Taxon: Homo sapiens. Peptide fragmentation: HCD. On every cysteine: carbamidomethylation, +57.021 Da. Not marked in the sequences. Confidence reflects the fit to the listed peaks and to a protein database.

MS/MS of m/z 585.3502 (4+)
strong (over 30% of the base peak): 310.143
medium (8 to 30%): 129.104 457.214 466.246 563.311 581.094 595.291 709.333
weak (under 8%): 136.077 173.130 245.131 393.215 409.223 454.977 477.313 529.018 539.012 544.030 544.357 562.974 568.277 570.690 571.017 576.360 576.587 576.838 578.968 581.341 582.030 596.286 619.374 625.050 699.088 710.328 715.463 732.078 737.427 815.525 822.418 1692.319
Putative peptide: KDVKIKKKGKIYSLNEGYAR [fairly confident]
PTMs: none
Share of listed intensity explained: 33%
Bond coverage: 8 of 19
Source protein: Fructose-1,6-bisphosphatase 1 (FBP1, P09467)
Residues: 199-218
Organism: Homo sapiens
Observed mass: 2337.372 Da
Stretches of unproven order: V3-Y12, Y18-R20
Fragment assignments:
  136.08 Y immonium
  409.22 y3
  466.25 y4
  477.31 b12^3
  581.09 p-17^4
  581.34 p-17^4 13C
  582.03 b15^3
  595.29 y5
  625.05 b16^3
  699.09 y18^3
  709.33 y6
  715.46 b12^2
  737.43 y19^3
  815.53 b14^2
  822.42 y7